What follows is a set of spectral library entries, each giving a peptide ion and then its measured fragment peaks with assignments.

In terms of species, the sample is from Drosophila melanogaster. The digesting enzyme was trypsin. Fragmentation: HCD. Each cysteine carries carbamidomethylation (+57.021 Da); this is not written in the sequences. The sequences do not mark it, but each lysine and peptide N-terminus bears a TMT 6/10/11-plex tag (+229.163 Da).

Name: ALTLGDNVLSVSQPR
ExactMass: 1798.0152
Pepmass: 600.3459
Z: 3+
mass_to_charge: [112.087,115.087,120.081,140.082,145.097,158.093,159.113,173.056,173.129,175.119,186.124,187.108,201.124,212.067,212.140,216.098,230.078,230.170,255.146,256.130,269.088,272.172,273.212,282.182,284.125,286.140,287.099,291.713,301.208,305.711,343.255,366.178,386.297,400.231,414.292,456.339,471.314,487.263,487.344,497.330,507.297,515.340,569.423,586.332,610.414,628.425,655.354,673.364,685.446,702.472,728.489,768.439,786.448,800.473,852.539,853.543,869.492,885.517,886.521,896.507,897.490,914.517,985.589,1013.585]
rel_int: [0.044,0.037,0.048,0.055,0.053,0.068,0.128,0.075,0.040,0.135,0.064,0.109,0.057,0.036,0.039,0.073,0.087,0.178,0.521,0.034,0.041,0.271,0.037,0.068,0.059,0.045,0.082,0.046,0.162,0.044,0.048,0.047,0.054,0.069,0.289,0.060,0.078,0.334,0.053,0.195,0.084,0.724,0.090,0.279,0.089,0.366,0.034,1.000,0.262,0.034,0.039,0.066,0.926,0.956,0.037,0.071,0.040,0.046,0.157,0.042,0.034,0.808,0.044,0.091]
assignment: ["imm(R-NH3)",null,null,null,null,"y1-NH3","int. SV-CO","int. GD","int. LS-CO","y1",null,"int. SV","int. LS",null,null,"int. SQ","int. DN","tag ion","y2-NH3",null,null,"y2","a1",null,null,"int. LGD","int. GDN",null,"b1",null,null,null,"a2","y3","b2",null,null,"y4","a3","b3-H2O",null,"b3",null,"y5","b4-H2O","b4","y6-H2O","y6","b5",null,null,"y7-H2O","y7","b6",null,null,null,"y8","a7","b7-H2O","b7-NH3","b7","a8","b8"]
Estimated probability: 0.99

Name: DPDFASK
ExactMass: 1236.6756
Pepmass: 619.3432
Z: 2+
mass_to_charge: [110.072,115.087,120.081,136.076,147.113,148.076,158.093,173.150,175.119,176.160,185.093,186.113,186.153,188.160,193.098,213.087,214.108,215.139,229.167,230.170,247.197,248.181,273.213,305.183,313.176,313.245,345.198,360.156,376.277,431.193,442.251,463.309,485.294,504.336,518.227,523.290,534.347,557.279,610.342,676.353,681.415,704.347,735.368,739.376,747.389,775.384,779.414,796.443,838.500,854.525,855.525,862.416,875.485,880.428,881.476,888.499,893.496,1008.524,1017.543,1061.548,1062.537,1079.561,1082.568,1083.564]
rel_int: [0.145,0.035,0.112,0.148,0.041,0.038,0.056,0.080,0.163,0.133,0.045,0.046,0.050,0.118,0.198,0.133,0.067,0.030,0.028,1.000,0.024,0.098,0.362,0.033,0.046,0.030,0.930,0.077,0.286,0.026,0.025,0.267,0.030,0.087,0.025,0.036,0.173,0.443,0.027,0.048,0.403,0.130,0.098,0.038,0.047,0.129,0.024,0.099,0.036,0.025,0.044,0.057,0.031,0.069,0.038,0.033,0.819,0.092,0.026,0.030,0.044,0.398,0.058,0.114]
assignment: [null,null,"imm(F)",null,null,null,null,null,null,null,"int. PD-CO",null,null,null,null,"int. PD",null,null,null,"tag ion",null,null,null,null,null,null,"b1","int. PDF","y1","int. PDFA","b2","y2",null,null,"int. PDFAS",null,"y3","b3","prec-H2O++","a4","y4","b4",null,null,"a5","b5","y5-NH3","y5",null,null,null,"b6","y6-H2O",null,null,null,"y6",null,null,null,null,null,null,null]
Estimated probability: 0.99

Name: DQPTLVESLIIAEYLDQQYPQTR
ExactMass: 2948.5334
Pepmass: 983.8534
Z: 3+
mass_to_charge: [106.113,106.115,110.072,115.087,120.732,120.735,123.078,136.076,138.596,158.093,160.741,175.119,181.061,188.650,198.124,199.071,199.181,201.088,205.332,226.119,229.118,230.170,271.655,298.140,304.666,305.135,345.197,364.150,376.275,432.920,444.265,467.226,473.256,484.252,501.279,507.575,578.914,627.327,653.346,664.341,671.357,682.328,756.447,765.463,766.431,784.441,852.267,883.510,920.458,1012.552,1035.485,1081.571,1099.584,1148.569,1192.260,1212.667,1325.739,1500.156,1724.075,1980.897,2016.329,2314.840,2315.018,2643.010]
rel_int: [0.095,0.098,0.464,0.206,0.119,0.104,0.105,0.627,0.096,0.241,0.108,0.295,0.127,0.126,0.104,0.174,0.162,0.110,0.097,0.363,0.224,0.223,0.099,0.264,0.100,0.108,0.271,0.119,0.098,0.099,0.099,0.098,0.568,0.382,0.860,0.098,0.094,0.096,0.214,0.221,0.569,0.095,0.178,0.095,0.103,1.000,0.096,0.457,0.289,0.198,0.143,0.596,0.448,0.152,0.108,0.144,0.115,0.102,0.099,0.094,0.094,0.109,0.292,0.123]
assignment: [null,null,null,null,null,null,null,"imm(Y)",null,"y1-NH3",null,"y1",null,null,"int. QP-CO",null,null,"int. AE",null,"int. QP","int. VE","tag ion",null,null,null,null,"b1","int. AEY",null,null,null,null,"b2","y4-NH3","y4",null,null,null,"b4-H2O","y5","b4",null,"a5",null,"b5-H2O","b5",null,"b6","y7","b7","y8","b8-H2O","b8","y9",null,"b9",null,null,null,null,null,null,null,null]
Estimated probability: 0.99

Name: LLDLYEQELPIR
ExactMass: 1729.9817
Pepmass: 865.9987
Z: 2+
mass_to_charge: [101.125,106.114,106.116,106.118,106.129,113.025,120.746,136.076,138.600,138.603,138.611,151.513,158.092,160.745,160.758,175.119,176.160,183.149,188.160,188.664,211.144,212.771,224.187,229.118,230.170,240.098,249.160,252.772,254.014,256.385,258.108,265.119,271.176,271.667,293.113,301.977,315.259,343.254,368.229,371.192,377.803,385.255,400.258,424.480,430.202,488.250,498.340,531.850,571.365,586.816,656.458,684.451,759.788,847.512,873.565,972.312,996.973,1118.567,1160.633,1226.922,1242.169,1353.421,1360.478,1655.814]
rel_int: [0.076,0.070,0.104,0.103,0.084,0.085,0.105,0.272,0.090,0.106,0.077,0.069,0.071,0.097,0.070,0.436,0.081,0.267,0.099,0.077,0.190,0.069,0.078,0.112,1.000,0.099,0.103,0.080,0.081,0.080,0.128,0.077,0.123,0.079,0.085,0.391,0.231,0.275,0.249,0.091,0.076,0.103,0.071,0.102,0.071,0.071,0.201,0.074,0.548,0.078,0.077,0.188,0.090,0.163,0.097,0.087,0.089,0.070,0.191,0.082,0.084,0.086,0.091,0.092]
assignment: [null,null,null,null,null,null,null,"imm(Y)",null,null,null,null,"y1-NH3",null,null,"y1",null,null,null,null,null,null,null,null,"tag ion",null,null,null,null,null,null,null,"y2-NH3",null,null,null,"a1","b1","y3-NH3","int. QEL",null,"y3",null,null,null,null,"y4",null,"b3",null,"a4","b4",null,"b5",null,null,null,null,"y9",null,null,null,null,null]
Estimated probability: 0.99